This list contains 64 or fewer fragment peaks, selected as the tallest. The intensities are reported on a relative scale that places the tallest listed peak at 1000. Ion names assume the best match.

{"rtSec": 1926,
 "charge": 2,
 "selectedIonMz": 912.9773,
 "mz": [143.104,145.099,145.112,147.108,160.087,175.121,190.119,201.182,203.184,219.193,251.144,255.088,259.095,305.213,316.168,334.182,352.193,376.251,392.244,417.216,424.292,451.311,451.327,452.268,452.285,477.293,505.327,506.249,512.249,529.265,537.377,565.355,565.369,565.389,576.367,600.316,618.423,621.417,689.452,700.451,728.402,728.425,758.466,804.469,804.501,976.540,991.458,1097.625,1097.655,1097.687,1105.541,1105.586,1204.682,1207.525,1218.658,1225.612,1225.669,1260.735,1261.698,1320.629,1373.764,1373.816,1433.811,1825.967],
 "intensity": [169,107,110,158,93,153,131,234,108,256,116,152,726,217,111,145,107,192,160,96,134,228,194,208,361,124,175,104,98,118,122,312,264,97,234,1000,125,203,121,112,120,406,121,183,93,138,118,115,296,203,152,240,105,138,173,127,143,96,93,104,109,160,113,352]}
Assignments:
ion	m/z
y1	175.121
cleaved tag	305.213
b1	392.244
b2	505.327
y4-NH3	512.249
y4	529.265
y5	600.316
b3	618.423
y8	991.458
y10	1207.525
b8	1225.612
y11	1320.629
Suggested sequence: [+304.2054]-SLLSEFEDAPQER, probability 99%
Mods: an iTRAQ 8-plex tag on the N-terminus
Elemental formula: C72[13C]7H125N20[15N]O28
Calculated mass: 1823.9208 Da
Precursor error: +10.5 ppm
Explained intensity: 22%
Bond coverage: 7 of 12
Stretches of unproven order: S4-E5, F6-D8, P10-E12

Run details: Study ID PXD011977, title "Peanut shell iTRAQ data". Origin (species): Arachis hypogaea. Experimental condition: run type: fraction series; material: shell; extract: high-pH reversed-phase peptide fraction; itraq channels: mixed treatment conditions. Digestion: trypsin. Instrument = TripleTOF 5600.